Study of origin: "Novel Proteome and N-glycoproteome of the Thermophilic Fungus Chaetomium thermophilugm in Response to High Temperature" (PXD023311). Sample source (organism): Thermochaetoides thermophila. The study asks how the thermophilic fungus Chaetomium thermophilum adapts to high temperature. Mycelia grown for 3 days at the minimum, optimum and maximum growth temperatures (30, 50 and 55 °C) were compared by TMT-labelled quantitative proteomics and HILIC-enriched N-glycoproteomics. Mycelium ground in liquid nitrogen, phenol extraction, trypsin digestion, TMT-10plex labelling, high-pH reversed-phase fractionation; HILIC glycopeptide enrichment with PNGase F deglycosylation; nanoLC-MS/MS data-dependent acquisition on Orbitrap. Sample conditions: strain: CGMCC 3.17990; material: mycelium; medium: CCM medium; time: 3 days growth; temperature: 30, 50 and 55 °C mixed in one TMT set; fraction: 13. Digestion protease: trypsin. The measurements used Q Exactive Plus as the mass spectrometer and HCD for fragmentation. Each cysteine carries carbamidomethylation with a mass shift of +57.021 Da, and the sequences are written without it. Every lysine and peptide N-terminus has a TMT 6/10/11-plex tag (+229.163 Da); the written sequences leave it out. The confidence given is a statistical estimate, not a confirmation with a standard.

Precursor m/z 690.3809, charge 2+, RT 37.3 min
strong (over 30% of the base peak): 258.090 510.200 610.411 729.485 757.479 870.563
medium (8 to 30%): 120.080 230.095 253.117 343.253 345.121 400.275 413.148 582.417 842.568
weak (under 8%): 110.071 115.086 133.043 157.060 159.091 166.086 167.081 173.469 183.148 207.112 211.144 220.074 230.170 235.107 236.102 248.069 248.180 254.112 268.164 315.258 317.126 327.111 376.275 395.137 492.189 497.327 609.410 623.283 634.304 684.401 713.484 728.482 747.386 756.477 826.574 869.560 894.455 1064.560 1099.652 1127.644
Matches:
* IGPLFLPCSF - firm
Molecular formula: C64[13C]4H103N12[15N]O15S | Error: -3.6 ppm | Cleavages seen: 9 of 9 | From protein: DNA damage-inducible protein 1 (CTHT_0029630, G0S8E8) | Protein positions: 363-372 | Peptide ends: one end was not made by the enzyme | Order not shown by the fragments: none
Fragment ions: 166.09 -> y1, 253.12 -> y2, 413.15 -> y3, 510.20 -> y4, 623.28 -> y5, 343.25 -> b1, 400.28 -> b2, 497.33 -> b3, 610.41 -> b4, 757.48 -> b5, 870.56 -> b6, 1127.64 -> b8, 235.11 -> y2-H2O, 395.14 -> y3-H2O, 492.19 -> y4-H2O, 315.26 -> a1, 582.42 -> a4, 729.49 -> a5, 842.57 -> a6, 1099.65 -> a8, 183.15 -> internal PL-CO, 211.14 -> internal PL, 220.07 -> internal CS-CO, 230.10 -> internal PC-CO, 248.07 -> internal CS, 258.09 -> internal PC, 268.16 -> internal GPL, 327.11 -> internal PCS-H2O, 345.12 -> internal PCS, 120.08 -> immonium F, 133.04 -> immonium C(cam), 230.17 -> tag ion